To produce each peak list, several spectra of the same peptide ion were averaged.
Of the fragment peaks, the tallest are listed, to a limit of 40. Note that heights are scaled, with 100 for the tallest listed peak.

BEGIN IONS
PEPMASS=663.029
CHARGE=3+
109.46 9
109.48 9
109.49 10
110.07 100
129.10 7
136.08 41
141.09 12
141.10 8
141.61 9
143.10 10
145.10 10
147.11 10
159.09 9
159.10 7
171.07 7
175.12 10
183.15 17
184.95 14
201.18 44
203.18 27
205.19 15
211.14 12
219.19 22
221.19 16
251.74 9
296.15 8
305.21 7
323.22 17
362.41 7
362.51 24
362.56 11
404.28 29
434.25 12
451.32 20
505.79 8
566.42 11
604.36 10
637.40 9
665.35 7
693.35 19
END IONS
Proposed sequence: [iTRAQ8plex]-VC[Carbamidomethyl]EPLFYHWK[iTRAQ8plex]
Posterior probability: 90%
Calculated mass: 1986.0647 Da
Source protein: Assimilatory sulfite reductase (ferredoxin), chloroplastic (SIR, Q9LZ66)
Position in protein: 600-609
Residues the ladder does not order: C2-E3, P4-H8
Peak assignments:
451.32	y1
637.40	y2
404.28	b1
693.35	b3
665.35	a3
110.07	immonium H
136.08	immonium Y
159.09	immonium W

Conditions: The analysed material came from Arabidopsis thaliana. Fragmentation used: HCD.